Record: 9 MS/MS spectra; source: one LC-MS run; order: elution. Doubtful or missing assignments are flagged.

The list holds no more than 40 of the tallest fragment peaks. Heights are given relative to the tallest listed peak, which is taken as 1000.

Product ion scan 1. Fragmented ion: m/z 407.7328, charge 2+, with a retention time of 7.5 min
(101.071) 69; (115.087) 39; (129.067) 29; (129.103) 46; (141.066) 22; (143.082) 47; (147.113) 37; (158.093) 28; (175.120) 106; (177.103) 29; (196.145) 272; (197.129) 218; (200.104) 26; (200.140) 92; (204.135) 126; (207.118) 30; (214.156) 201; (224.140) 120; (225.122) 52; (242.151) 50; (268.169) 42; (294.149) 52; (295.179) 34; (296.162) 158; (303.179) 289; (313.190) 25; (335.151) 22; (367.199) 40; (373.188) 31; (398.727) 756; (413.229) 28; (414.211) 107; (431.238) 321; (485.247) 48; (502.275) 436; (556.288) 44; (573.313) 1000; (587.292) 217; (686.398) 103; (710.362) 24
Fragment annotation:
ion	m/z
y1 +R	175.120
y3 +GA	303.179
y4 +Q	431.238
y5 +A	502.275
y6 +A	573.313
y7 +L	686.398
b2 +QL	242.151
b3 +A	313.190
y1-NH3	158.093
y4-H2O	413.229
y4-NH3	414.211
y5-NH3	485.247
y6-NH3	556.288
b2-H2O	224.140
b2-NH3	225.122
b3-H2O	295.179
b3-NH3	296.162
b4-NH3	367.199
a1	101.071
a2	214.156
p-H2O^2	398.727
int. AA-CO	115.087
int. GA	129.067
int. AA	143.082
int. AQ	200.104
Rank 1: QLAAQGAR (99%)
Error: +6.6 ppm; Backbone bonds with an ion: 6 of 7

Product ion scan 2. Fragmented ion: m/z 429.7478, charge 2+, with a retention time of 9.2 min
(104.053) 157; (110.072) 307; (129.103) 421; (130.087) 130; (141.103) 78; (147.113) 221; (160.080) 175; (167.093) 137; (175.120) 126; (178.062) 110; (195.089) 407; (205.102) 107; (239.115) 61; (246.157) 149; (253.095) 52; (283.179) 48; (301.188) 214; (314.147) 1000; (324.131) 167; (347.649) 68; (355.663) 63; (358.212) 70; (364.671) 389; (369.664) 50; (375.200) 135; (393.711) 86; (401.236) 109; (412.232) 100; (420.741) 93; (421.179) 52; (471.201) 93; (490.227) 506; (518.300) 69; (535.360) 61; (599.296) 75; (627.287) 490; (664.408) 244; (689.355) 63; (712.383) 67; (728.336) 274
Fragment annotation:
ion	m/z
y1 +K	147.113
y4 +FKI	535.360
y5 +E	664.408
y6^2 +H	401.236
b2 +GH	195.089
b3 +E	324.131
b4 +F	471.201
b5 +K	599.296
b6 +I	712.383
y1-H2O	129.103
y1-NH3	130.087
a2	167.093
p-H2O^2	420.741
int. EFKI	518.300
Imm-H	110.072
Rank 1: GHEFKIK (99%)
Error: +5.9 ppm; Backbone bonds with an ion: 6 of 6

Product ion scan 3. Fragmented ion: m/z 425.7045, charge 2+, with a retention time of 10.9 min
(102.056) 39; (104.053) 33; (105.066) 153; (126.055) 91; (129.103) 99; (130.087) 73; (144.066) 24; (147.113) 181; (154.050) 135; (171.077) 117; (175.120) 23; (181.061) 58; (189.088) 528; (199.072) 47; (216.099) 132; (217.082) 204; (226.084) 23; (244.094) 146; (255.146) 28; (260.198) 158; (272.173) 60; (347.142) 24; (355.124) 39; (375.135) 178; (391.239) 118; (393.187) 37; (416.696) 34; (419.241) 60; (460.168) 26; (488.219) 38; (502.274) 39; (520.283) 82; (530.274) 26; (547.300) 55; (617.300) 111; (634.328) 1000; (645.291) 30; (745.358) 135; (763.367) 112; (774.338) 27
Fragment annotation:
ion	m/z
y1 +K	147.113
y2 +L	260.198
y3 +M	391.239
y4 +E	520.283
y5 +N	634.328
y6 +E	763.367
b2 +SE	217.082
b4 +NE	460.168
y1-H2O	129.103
y1-NH3	130.087
y4-H2O	502.274
y5-NH3	617.300
y6-H2O	745.358
b2-H2O	199.072
a2	189.088
p-H2O^2	416.696
int. EN-CO	216.099
int. EN-H2O	226.084
int. EN	244.094
int. NEM	375.135
int. NEML	488.219
Imm-E	102.056
Imm-M	104.053
Rank 1: SENEMLK (99%)
Error: +5.0 ppm; Backbone bonds with an ion: 6 of 6

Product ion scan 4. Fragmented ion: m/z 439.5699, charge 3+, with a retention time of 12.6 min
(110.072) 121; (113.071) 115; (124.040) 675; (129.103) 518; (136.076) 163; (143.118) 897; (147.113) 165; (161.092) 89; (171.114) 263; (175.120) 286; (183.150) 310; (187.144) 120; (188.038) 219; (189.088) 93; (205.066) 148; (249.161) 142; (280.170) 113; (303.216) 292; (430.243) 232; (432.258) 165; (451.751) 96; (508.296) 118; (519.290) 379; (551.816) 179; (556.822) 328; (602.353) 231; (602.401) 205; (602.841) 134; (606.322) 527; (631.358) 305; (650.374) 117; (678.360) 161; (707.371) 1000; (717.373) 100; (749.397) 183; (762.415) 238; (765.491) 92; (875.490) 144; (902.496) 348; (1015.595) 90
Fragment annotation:
ion	m/z
y1 +K	147.113
y5	602.353
y6 +D	717.373
y8 +GK	902.496
y8^2	451.751
y9 +I	1015.595
y9^2	508.296
y10^2 +P	556.822
b2 +GM[Oxidation]	205.066
y1-H2O	129.103
Rank 1: GM[Oxidation]PIGKDVNLEK (99%)
Error: +5.5 ppm; Backbone bonds with an ion: 6 of 11
Probable co-eluting peptide: GITSSSLGR (2+), giving b2 171.114, y1 175.120, y4 432.258, y5 519.290, y6 606.322, y7 707.371

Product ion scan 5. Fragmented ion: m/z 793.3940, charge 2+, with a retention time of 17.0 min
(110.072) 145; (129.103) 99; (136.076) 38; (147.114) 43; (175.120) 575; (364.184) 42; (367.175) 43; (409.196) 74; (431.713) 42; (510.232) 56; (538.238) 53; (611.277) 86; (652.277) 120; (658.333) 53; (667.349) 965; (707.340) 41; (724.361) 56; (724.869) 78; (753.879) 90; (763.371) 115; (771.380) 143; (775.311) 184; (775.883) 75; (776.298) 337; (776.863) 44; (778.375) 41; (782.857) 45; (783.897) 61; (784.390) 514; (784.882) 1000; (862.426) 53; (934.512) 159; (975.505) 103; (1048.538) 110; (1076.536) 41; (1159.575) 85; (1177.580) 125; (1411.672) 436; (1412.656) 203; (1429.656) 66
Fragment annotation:
ion	m/z
y1 +R	175.120
y4 +GYD	510.232
y5 +T	611.277
y6 +L	724.361
y8 +PL	934.512
y9 +N	1048.538
y10 +E	1177.580
y11^2 +R	667.349
y12^2 +D	724.869
b3 +HDR	409.196
b4 +E	538.238
b5 +N	652.277
b7 +PL	862.426
b7^2	431.713
b8 +L	975.505
b9 +T	1076.536
b12 +GYD	1411.672
y6-NH3	707.340
y10-H2O	1159.575
y11-H2O^2	658.333
p-H2O^2	784.390
p-NH3^2	784.882
Imm-H	110.072
Imm-Y	136.076
Rank 1: HDRENPLLTGYDR (99%)
Error: +5.7 ppm; Backbone bonds with an ion: 9 of 12

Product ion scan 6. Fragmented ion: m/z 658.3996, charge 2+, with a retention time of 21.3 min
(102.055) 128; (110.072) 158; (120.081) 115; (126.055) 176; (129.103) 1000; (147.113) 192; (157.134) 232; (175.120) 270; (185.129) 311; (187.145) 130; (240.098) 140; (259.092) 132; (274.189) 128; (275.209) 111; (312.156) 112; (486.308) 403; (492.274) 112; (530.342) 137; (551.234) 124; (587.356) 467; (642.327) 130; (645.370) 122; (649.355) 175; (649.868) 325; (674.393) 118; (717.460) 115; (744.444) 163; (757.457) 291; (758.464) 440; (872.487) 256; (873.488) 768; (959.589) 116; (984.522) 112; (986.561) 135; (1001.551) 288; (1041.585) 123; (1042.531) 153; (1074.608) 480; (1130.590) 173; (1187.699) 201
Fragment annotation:
ion	m/z
y1 +K	147.113
y2 +K	275.209
y6	717.460
y8 +EI	959.589
y9 +D	1074.608
y10 +I	1187.699
b9	1041.585
y1-H2O	129.103
Imm-E	102.055
Rank 1: KIDEIIESIKK (90%)
Error: +6.7 ppm; Backbone bonds with an ion: 6 of 10
Probable co-eluting peptide: LAEQDGITPTLR (2+), giving y1 175.120, b2 185.129, y4 486.308, y5 587.356, y7 757.457, y8 872.487

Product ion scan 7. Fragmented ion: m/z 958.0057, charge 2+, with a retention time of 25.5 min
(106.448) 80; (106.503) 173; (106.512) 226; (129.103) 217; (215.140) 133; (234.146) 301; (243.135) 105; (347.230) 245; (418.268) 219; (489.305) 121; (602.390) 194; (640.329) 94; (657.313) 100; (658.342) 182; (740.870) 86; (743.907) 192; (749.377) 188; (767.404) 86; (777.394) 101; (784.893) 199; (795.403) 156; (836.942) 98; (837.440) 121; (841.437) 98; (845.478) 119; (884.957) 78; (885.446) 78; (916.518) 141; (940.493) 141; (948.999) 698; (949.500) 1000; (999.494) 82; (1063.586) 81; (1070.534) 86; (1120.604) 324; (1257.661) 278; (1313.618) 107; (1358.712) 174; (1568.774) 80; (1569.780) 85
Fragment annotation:
ion	m/z
y2 +SK	234.146
y3 +L	347.230
y4 +A	418.268
y5 +A	489.305
y6 +L	602.390
y9 +GAD	845.478
y10 +A	916.518
y11 +F	1063.586
y12 +G	1120.604
y13 +H	1257.661
y14 +T	1358.712
y15^2 +K	743.907
y17^2 +AD	836.942
b2 +EL	243.135
b6	658.342
b7 +H	795.403
b9 +GF	999.494
b10 +A	1070.534
b13 +GAD	1313.618
b13^2	657.313
b15^2 +LA	749.377
b16 +A	1568.774
b16^2	784.893
b17^2 +L	841.437
b18^2 +S	884.957
y1-H2O	129.103
b6-H2O	640.329
b7-H2O	777.394
a2	215.140
a7	767.404
p-H2O^2	948.999
p-NH3^2	949.500
y17^2 iso1	837.440
b16 iso1	1569.780
Rank 1: ELADKTHGFAGADLAALSK (99%)
Error: +6.3 ppm; Backbone bonds with an ion: 14 of 18

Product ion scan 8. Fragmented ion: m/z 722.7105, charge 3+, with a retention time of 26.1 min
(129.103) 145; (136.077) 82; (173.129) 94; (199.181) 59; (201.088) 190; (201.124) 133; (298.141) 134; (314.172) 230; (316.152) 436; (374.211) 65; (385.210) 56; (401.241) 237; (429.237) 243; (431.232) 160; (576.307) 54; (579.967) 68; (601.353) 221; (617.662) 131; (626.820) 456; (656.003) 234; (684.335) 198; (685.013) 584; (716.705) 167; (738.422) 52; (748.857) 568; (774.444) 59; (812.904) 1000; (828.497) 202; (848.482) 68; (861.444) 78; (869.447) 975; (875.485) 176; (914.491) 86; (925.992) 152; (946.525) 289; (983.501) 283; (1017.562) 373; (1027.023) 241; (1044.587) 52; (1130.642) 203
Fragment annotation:
ion	m/z
y6	576.307
y8^2 +RE	431.232
y11^2 +YID	626.820
y12^2 +D	684.335
y13^2 +E	748.857
y14^2 +K	812.904
y15^2 +L	869.447
y16^2 +I	925.992
y16^3	617.662
y17^2 +D	983.501
y17^3	656.003
y18^2 +S	1027.023
y18^3	685.013
b2 +LS	201.124
b3 +D	316.152
b4 +I	429.237
b8	914.491
b3-H2O	298.141
a2	173.129
a4	401.241
p-H2O^3	716.705
Imm-Y	136.077
Rank 1: LSDILKEDYIDREVGSGTR (50%); or LSDLLKEDYIDREVGSGTR (50%)
Probable co-eluting peptide: EAIIAATDTAGIVAK (2+), giving b2 201.088, b3 314.172, y8 774.444, y9 875.485, y10 946.525, y11 1017.562, y12 1130.642

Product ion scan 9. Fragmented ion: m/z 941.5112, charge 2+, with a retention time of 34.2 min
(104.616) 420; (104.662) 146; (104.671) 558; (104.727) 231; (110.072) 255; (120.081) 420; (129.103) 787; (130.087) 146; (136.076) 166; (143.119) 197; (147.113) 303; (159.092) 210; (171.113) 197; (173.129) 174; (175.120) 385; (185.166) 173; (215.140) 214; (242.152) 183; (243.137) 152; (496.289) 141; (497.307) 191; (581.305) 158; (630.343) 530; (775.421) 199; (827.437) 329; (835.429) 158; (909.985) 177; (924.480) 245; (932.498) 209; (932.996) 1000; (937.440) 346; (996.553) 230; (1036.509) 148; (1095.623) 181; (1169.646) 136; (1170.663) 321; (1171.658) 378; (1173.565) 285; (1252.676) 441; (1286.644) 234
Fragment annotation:
ion	m/z
y1 +K	147.113
y9	937.440
y10 +V	1036.509
y11 +H	1173.565
y12 +I	1286.644
y17^2	835.429
b6	497.307
y1-H2O	129.103
y1-NH3	130.087
a2	185.166
p-H2O^2	932.498
p-NH3^2	932.996
Imm-H	110.072
Rank 1: LVGGVAVIHVGAATETEMK (90%)
Error: +2.6 ppm; Backbone bonds with an ion: 7 of 18

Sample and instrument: Organisms in this study: Nitratidesulfovibrio vulgaris str. Hildenborough and Methanococcus maripaludis S2. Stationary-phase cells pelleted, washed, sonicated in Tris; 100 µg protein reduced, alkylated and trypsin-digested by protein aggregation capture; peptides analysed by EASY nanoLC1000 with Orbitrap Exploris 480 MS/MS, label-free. The sample: material: whole cells; medium: CCMA medium, anaerobic, 37 °C; time: stationary phase. Proteins were subjected to digestion with trypsin. Instrument: Orbitrap Exploris 480; fragmentation: HCD.